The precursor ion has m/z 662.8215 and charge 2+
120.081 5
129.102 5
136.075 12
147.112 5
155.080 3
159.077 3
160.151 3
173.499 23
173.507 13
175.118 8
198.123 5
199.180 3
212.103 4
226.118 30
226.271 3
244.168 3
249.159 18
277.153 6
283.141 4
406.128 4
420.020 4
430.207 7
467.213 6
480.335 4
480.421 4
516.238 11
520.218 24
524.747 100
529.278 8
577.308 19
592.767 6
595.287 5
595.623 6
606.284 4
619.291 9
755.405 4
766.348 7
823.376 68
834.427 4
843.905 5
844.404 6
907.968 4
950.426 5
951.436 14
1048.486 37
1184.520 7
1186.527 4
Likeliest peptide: IYPQGFVPC[+58.0055]SR
Certainty: 99%
Modified residues: carboxymethylation on C9 | Calculated monoisotopic mass: 1323.6282 Da | Matched intensity: 71% | Bonds covered: 8 of 10 | Measured neutral mass: 1323.628 Da
Labelled peaks: {"immonium F": 120.081, "immonium Y": 136.075, "y1": 175.118, "int(PQ-CO)": 198.123, "int(PQ)": 226.118, "a2": 249.159, "b2": 277.153, "int(PQG)": 283.141, "int(PQGF)": 430.207, "y8-H2O++": 467.213, "y9-NH3++": 516.238, "y4": 520.218, "y9++": 524.747, "int(PQGFV)": 529.278, "y10++": 606.284, "y5": 619.291, "y6": 766.348, "y7": 823.376, "y8": 951.436, "y9": 1048.486}

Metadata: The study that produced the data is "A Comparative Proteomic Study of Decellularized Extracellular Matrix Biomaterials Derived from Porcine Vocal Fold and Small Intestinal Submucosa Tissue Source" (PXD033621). Sample species: Sus scrofa. The sample: material: small intestinal submucosa; treatment: decellularized (commercial). The digestion used trypsin. The measurements were made on Orbitrap Fusion.